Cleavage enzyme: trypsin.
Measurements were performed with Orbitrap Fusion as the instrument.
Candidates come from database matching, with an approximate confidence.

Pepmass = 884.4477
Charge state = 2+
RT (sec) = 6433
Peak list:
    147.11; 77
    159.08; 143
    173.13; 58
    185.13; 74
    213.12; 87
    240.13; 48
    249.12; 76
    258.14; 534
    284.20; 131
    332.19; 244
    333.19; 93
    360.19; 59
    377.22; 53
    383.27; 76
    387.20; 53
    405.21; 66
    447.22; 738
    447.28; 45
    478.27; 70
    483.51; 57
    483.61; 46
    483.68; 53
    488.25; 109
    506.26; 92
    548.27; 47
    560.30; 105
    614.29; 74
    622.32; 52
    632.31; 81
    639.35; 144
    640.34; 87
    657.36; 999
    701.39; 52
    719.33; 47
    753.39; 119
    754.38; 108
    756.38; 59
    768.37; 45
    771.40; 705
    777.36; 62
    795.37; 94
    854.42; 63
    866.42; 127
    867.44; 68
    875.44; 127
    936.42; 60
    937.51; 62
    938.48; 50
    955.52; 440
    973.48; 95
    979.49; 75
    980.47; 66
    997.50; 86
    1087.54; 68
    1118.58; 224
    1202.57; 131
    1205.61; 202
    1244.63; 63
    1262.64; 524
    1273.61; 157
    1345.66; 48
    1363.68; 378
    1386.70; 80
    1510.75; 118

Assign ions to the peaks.
y1: 147.11
b2: 159.08
internal AI: 185.13
b3-H2O: 240.13
internal FT: 249.12
b3: 258.14
y3: 332.19
a4: 377.22
b4-H2O: 387.20
b4: 405.21
y4: 447.22
y9²⁺: 478.27
b5-H2O: 488.25
b5: 506.26
y5: 560.30
b7-H2O: 632.31
y6: 657.36
y7: 771.40
b8-H2O: 795.37
precursor-H2O²⁺: 875.44
y9: 955.52
b10-H2O: 979.49
b10: 997.50
y10: 1118.58
y11: 1205.61
y12-H2O: 1244.63
y12: 1262.64
y13-H2O: 1345.66
y13: 1363.68
y14: 1510.75

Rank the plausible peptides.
{"TGVFTGSYAINPLN[Deamidated]GQK": "99%"}

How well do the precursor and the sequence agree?
Theory gives m/z 884.4492; the error is then -1.7 ppm.

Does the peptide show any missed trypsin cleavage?
Missed cleavages: none.

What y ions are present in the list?
y1, y3, y4, y5, y6, y7, y9, y10, y11, y12, y13 and y14.

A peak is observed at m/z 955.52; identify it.
m/z 955.52 is labelled y9, which refers to the last 9 residues (AINPLNGQK), charge 1+.